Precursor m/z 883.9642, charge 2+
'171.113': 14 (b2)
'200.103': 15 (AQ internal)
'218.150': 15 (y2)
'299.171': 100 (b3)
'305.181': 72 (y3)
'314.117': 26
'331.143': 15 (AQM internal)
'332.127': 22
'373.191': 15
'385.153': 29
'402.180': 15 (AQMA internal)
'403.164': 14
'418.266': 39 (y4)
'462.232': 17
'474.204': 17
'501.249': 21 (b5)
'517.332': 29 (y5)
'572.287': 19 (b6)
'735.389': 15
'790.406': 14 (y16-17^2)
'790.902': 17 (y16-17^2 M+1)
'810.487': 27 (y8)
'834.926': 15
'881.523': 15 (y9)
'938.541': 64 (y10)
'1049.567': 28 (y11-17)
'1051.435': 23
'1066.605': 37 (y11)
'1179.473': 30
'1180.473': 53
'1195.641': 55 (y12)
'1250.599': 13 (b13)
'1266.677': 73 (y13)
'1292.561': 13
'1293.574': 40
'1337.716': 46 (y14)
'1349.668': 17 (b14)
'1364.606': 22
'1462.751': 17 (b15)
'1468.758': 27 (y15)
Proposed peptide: VAQMAAEQGAGHVVISAK (confidence 99%)
Formula: C75H127N23O24S | Calculated monoisotopic mass: 1765.9145 Da | Error: -0.4 ppm | Share of listed intensity explained: 70% | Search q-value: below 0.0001 | Source protein: Ribosome-binding ATPase YchF (ychF, A1AYV4) | Location: 224-241 | Neutral mass: 1765.914 Da | Stretches of unproven order: V1-A2, G11-V13, A17-K18
Likely co-fragmented peptide: EMAAAIEEDTQDGETR (2+, m/z 883.38): 332.127 b3, 403.164 b4, 462.232 y4, 474.204 b5, 1179.473 y10, 1292.561 y11

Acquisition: Derived from Paracoccus denitrificans SD1. Recorded for this sample: material: cells. Enzyme: trypsin. Tandem mass spectra were obtained on Orbitrap Exploris 480 by means of HCD fragmentation.